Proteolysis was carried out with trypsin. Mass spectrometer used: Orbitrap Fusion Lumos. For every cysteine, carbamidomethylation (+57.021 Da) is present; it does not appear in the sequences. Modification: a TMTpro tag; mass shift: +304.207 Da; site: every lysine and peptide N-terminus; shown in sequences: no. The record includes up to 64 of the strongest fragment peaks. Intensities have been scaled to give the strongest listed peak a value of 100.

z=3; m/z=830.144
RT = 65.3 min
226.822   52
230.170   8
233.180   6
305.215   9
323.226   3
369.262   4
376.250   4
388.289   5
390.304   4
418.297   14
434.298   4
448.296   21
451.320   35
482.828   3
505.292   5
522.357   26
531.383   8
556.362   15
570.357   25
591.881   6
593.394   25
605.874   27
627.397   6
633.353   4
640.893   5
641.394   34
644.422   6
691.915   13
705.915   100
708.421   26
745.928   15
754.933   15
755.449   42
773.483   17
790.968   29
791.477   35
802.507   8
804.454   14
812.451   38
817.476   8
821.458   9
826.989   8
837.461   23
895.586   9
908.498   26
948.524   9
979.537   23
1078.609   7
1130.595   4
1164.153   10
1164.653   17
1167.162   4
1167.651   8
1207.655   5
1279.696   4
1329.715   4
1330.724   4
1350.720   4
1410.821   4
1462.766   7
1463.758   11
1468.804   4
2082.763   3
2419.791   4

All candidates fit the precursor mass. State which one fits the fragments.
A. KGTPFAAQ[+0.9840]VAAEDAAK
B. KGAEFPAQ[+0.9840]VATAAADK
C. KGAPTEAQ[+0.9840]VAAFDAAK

Answer: A

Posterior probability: 99%
Matched peaks:
* 705.915 = b8++
* 755.449 = b9++
* 791.477 = b10++ 13C
* 451.320 = y1
* 641.394 = b7++
* 790.968 = b10++
* 605.874 = b6++
* 708.421 = y4
* 522.357 = y2
* 908.498 = y6
* 593.394 = y3
* 570.357 = b5++
* 837.461 = y5
* 979.537 = y7
* 448.296 = b3++
* 305.215 = intact tag
* 948.524 = b13++
* 895.586 = b3
* 817.476 = b11-H2O++
* 1078.609 = y8
* 1207.655 = y9
* 434.298 = y1-NH3
* 1410.821 = b8
* 369.262 = b1++